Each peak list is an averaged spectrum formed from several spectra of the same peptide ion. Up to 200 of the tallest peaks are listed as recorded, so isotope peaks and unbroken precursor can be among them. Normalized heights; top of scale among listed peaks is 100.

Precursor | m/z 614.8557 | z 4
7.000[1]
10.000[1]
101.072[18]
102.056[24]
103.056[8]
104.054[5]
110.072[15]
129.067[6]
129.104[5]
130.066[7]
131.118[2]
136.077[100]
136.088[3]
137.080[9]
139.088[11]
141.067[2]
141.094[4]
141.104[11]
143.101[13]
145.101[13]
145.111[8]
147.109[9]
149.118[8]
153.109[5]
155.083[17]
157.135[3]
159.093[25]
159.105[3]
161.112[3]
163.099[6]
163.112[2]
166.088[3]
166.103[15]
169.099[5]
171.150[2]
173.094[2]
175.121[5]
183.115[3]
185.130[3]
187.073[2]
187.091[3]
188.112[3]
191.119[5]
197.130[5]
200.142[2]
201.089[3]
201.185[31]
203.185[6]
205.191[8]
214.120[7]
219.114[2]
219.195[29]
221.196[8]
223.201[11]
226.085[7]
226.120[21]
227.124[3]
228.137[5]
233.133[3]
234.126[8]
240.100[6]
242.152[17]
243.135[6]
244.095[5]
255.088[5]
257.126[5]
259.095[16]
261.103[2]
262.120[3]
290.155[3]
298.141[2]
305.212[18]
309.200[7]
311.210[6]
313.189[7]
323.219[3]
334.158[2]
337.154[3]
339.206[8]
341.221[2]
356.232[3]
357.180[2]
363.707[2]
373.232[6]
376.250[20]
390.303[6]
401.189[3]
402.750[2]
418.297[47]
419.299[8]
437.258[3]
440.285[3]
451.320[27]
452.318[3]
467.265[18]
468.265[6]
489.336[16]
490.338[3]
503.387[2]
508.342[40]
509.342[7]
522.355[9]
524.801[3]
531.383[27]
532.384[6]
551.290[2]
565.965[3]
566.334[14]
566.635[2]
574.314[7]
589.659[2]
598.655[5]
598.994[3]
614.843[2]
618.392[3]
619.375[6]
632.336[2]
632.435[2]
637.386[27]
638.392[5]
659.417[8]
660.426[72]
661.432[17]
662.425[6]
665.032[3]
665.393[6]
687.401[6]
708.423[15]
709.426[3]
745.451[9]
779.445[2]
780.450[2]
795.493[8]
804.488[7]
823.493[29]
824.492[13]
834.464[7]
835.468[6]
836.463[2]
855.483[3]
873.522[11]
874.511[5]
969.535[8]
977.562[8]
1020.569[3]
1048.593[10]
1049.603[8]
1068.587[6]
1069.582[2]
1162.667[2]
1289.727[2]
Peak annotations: 136.077 Imm-Y, 660.426 b3, 418.297 b1, 508.342 y2, 823.493 b4, 637.386 y3, 531.383 b2, 451.320 y1, 102.056 Imm-E, 226.120 internal-PGA, 101.072 Imm-Q, 467.265 internal-PGALQ, 305.212 cleaved tag, 242.152 internal-GAL, 661.432 b3 13C, 708.423 y4, 566.334 internal-PGALQV, 824.492 b4 13C, 1048.593 b7, 137.080 Imm-Y 13C, 419.299 b1 13C, 1049.603 b7 13C, 969.535 y6, 977.562 b6, 339.206 internal-PGAL, 795.493 a4, 313.189 internal-ALQ, 509.342 y2 13C, 390.303 a1, 532.384 b2 13C, 619.375 y3-H2O, 468.265 internal-PGALQ 13C, 662.425 b3 13C2, 638.392 y3 13C, 709.426 y4 13C, 227.124 internal-PGA 13C, 490.338 y2-H2O, 440.285 internal-LQVV, 452.318 y1 13C, 855.483 y5, 632.435 a3, 503.387 a2, 341.221 internal-LQV
Rank 1: (+304.21)-LIEYPGALQVVNFAEGK(+304.21)
Reliability: high, 99%
PTMs: an iTRAQ 8-plex tag on the N-terminus and an iTRAQ 8-plex tag on K17
Molecular formula: C100[13C]14H182N26[15N]2O31
Calculated monoisotopic mass: 2455.3936 Da
Intensity explained: 51%
Cleavages seen: 12 of 16
Residues the ladder does not order: P5-G6, L8-V11

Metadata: The biological source of the sample is Escherichia coli. How were the ions fragmented? By HCD.